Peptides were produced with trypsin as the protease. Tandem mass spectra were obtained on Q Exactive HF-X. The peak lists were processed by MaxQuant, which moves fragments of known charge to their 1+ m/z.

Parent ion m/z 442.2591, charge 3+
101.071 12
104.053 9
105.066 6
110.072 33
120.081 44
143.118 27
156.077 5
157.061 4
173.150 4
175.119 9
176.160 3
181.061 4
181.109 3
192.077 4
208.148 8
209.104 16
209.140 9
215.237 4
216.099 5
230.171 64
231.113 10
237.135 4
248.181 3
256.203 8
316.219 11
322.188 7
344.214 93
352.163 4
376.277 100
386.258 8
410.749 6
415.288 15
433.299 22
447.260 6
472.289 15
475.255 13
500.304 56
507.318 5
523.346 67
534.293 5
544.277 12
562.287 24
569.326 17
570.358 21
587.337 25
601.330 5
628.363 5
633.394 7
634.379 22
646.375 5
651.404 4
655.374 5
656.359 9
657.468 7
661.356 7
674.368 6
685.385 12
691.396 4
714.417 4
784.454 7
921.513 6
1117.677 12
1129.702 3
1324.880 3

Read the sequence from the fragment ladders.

A precursor at m/z 442.2591 with charge 3+ means a neutral mass of 1323.755 Da.

y ions: C-terminus first, starting mass water plus a proton (19.018):
y1 376.277: +357.259 = K(+229.16)
y2 523.346: +147.069 = F
y3 651.404: +128.058 = Q
Going from the last y ion to the whole peptide (MH+): 673.36 = an unassigned stretch

b series, read from the N-terminus, starting from a proton (1.007):
b1 344.214: +343.207 = N with the terminal +229.16
b ion 500.304: +156.090 = a gap that could be R, or G + V
b ion 587.337: +87.033 = S
b ion 674.368: +87.031 = S
What is left from the last b ion to MH+ less water: 632.38 = an unassigned stretch

Together the steps give [+229.1629]-N<156.090>SSQFK[+229.1629], with each open stretch written as its mass.

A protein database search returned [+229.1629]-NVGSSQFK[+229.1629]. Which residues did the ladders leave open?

156.090 = VG (calculated 156.090)
Peptide mass: 1323.755 Da (calculated).

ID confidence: 99%
Fragment matches: y1 at 376.277, y2 at 523.346, y3 at 651.404, b1 at 344.214, b3 at 500.304, b4 at 587.337, b5 at 674.368, y3-H2O at 633.394, y3-NH3 at 634.379, b4-H2O at 569.326, b5-H2O at 656.359, a1 at 316.219, a2 at 415.288, a5 at 646.375, internal SQ at 216.099, Imm-Q at 101.071, Imm-F at 120.081, cleaved tag at 230.171